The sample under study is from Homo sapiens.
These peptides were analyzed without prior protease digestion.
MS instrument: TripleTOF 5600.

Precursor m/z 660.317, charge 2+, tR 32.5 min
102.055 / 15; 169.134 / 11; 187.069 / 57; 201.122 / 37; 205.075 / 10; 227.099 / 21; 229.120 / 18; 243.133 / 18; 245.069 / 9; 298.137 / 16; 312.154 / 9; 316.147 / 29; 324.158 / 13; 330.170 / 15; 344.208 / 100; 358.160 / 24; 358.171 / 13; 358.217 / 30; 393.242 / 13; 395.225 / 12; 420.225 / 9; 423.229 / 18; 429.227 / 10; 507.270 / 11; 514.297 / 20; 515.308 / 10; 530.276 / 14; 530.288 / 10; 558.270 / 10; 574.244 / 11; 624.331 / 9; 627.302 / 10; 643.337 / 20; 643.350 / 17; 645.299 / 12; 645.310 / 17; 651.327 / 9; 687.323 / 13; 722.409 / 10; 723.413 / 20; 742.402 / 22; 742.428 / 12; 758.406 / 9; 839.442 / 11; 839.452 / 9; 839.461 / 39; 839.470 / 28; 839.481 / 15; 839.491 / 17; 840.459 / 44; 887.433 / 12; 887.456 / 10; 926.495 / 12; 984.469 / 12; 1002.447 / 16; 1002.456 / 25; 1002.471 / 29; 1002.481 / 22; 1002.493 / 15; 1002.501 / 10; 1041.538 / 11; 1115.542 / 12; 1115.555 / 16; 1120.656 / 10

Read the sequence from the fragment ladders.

Precursor (2+) at m/z 660.317: neutral mass 1318.619 Da.

Reading from the N-terminal end, the b series starts at a proton (1.007):
b2 201.122: +200.115 = a gap (could be L/I + S, or T + V, in either order)
b3 316.147: +115.025 = D
b4 429.227: +113.080 = L/I
b5 530.288: +101.061 = T
b6 645.310: +115.022 = D
b7 758.406: +113.096 = L/I
b8 887.433: +129.027 = E
b9 1002.456: +115.023 = D
b10 1115.542: +113.086 = L/I
The last b ion falls 186.07 short of MH+ minus water, which corresponds to a gap (could be W, or A + D, or E + G, in either order)

Combined: <200.115>DLTDLEDL<186.07>. These steps give only the mass of each gap. Leu and Ile weigh the same, so both are written L.

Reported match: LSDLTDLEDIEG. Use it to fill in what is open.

The gap of 200.115 is LS, calculated 200.116.
The gap of 186.07 is EG, calculated 186.064.
Total: 1318.614 Da calculated, 1318.619 Da from the precursor.

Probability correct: 0.99
Assignments: y2 = 205.08; b2 = 201.12; b3 = 316.15; b4 = 429.23; b5 = 530.29; b6 = 645.31; b7 = 758.41; b8 = 887.43; b9 = 1002.46; b10 = 1115.54; y2-H2O = 187.07; b3-H2O = 298.14; b6-H2O = 627.30; b9-H2O = 984.47; parent-H2O 2+ = 651.33; int(DLT-H2O) = 312.15; int(DLT) = 330.17; int(DLE) = 358.16; imm. E = 102.06